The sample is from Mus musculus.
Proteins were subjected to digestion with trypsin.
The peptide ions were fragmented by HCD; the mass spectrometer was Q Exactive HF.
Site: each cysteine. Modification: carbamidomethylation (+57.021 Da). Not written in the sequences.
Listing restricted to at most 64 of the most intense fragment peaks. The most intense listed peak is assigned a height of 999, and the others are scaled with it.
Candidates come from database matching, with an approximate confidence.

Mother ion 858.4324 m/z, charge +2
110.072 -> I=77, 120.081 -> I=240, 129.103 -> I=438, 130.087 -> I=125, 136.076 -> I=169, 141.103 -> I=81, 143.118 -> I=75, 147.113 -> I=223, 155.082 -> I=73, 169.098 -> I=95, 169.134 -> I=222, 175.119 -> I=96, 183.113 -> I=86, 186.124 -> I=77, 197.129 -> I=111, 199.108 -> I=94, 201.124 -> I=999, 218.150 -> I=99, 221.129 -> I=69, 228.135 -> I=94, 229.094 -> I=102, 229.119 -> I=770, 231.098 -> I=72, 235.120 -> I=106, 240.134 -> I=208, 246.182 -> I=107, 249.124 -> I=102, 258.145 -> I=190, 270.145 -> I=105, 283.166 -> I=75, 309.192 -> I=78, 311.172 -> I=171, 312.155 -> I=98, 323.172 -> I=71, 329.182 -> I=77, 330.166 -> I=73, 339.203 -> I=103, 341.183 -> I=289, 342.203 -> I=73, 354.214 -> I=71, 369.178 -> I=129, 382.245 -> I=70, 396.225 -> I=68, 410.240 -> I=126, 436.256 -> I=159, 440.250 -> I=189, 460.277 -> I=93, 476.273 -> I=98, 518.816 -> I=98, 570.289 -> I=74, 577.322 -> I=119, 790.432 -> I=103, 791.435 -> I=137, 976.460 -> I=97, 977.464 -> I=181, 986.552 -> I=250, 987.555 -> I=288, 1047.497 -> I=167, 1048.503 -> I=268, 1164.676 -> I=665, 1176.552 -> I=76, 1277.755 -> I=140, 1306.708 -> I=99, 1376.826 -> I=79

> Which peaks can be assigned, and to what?
y1 = 147.113, y2 = 218.150, y4 = 460.277, y9 = 976.460, y10 = 1047.497, b2 = 229.119, b3 = 342.203, b5 = 570.289, y1-18 = 129.103, y1-17 = 130.087, y3-18 = 329.182, y3-17 = 330.166, a2 = 201.124, int(VAS-18) = 240.134, int(VAS) = 258.145

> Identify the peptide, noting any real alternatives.
- DLLNNVASDEANLEAK (99%)

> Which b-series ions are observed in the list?
b2, b3 and b5.

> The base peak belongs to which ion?
The identity of the m/z 201.124 peak is a2: the first 2 residues (DL), charge 1+, minus CO.

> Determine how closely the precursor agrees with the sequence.
Calculation gives m/z 858.4260, hence an error of +7.5 ppm.